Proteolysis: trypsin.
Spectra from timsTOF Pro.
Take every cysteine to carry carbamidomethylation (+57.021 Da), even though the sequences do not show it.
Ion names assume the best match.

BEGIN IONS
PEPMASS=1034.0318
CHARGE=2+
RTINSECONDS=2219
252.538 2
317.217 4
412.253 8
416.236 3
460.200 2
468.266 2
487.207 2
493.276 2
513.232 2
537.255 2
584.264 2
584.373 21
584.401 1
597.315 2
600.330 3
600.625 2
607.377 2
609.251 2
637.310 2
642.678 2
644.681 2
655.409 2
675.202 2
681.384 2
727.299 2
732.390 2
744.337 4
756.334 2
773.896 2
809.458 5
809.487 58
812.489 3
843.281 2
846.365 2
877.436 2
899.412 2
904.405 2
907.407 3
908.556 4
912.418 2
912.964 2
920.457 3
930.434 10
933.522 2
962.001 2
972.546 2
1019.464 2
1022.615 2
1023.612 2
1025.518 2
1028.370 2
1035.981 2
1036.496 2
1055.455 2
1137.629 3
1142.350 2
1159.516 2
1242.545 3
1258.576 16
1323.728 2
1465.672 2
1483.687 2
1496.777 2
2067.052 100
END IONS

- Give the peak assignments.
  317.217  y3
412.253  b4
493.276  PGAPGI internal
584.373  y6
655.409  y7
727.299  b7-17
744.337  b7
809.487  y9
908.556  y10
912.418  b9-18
920.457  y19^2
930.434  b9
1022.615  y11
1023.612  y11 13C
1025.518  parent-17^2
1137.629  y12
1159.516  b11
1258.576  b12
1323.728  y14
1465.672  b15-18
1483.687  b15
2067.052  parent

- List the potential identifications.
  VQALCGDSVDNVPGAPGIGIK
Reliability: 0.99

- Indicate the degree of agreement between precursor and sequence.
  Calculated m/z: 1034.0306; error: +1.2 ppm.

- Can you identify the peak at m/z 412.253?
  What appears at m/z 412.253 is b4, namely the first 4 residues (VQAL), charge 1+.